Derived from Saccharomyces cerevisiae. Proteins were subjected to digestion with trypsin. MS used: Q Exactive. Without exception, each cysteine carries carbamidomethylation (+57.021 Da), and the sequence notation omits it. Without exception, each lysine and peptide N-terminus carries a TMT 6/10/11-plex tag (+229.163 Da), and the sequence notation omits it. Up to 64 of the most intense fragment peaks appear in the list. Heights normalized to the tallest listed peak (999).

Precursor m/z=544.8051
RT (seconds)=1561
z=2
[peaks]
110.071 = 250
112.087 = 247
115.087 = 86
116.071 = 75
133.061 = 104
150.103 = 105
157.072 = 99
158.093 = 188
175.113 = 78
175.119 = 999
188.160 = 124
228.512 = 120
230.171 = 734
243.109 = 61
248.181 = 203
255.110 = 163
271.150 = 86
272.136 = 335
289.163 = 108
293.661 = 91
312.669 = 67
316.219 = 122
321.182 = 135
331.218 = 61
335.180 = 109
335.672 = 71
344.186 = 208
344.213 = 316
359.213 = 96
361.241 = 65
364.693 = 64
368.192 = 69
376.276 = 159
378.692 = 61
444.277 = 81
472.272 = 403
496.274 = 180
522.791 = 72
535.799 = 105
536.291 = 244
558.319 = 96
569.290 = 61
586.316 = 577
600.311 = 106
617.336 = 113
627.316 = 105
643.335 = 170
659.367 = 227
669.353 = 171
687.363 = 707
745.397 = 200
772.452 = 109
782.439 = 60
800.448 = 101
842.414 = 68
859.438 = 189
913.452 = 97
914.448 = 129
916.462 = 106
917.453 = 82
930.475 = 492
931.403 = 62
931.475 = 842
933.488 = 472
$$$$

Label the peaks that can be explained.
175.119 y1 +R
289.163 y2 +N
617.336 y5 +NTI
745.397 y6 +Q
344.213 b1 +N
472.272 b2 +Q
586.316 b3 +N
687.363 b4 +T
800.448 b5 +I
158.093 y1-NH3
271.150 y2-H2O
272.136 y2-NH3
600.311 y5-NH3
364.693 y6-NH3++
569.290 b3-NH3
669.353 b4-H2O
782.439 b5-H2O
316.219 a1
444.277 a2
558.319 a3
659.367 a4
772.452 a5
535.799 precursor-H2O++
536.291 precursor-NH3++
243.109 QN internal
112.087 immonium R-NH3
230.171 whole tag

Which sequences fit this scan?
NQNTINR (prob. 98%)

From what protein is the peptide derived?
Clathrin heavy chain (CHC1, P22137), residues 398 to 404.

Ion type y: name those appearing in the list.
y1, y2, y5 and y6.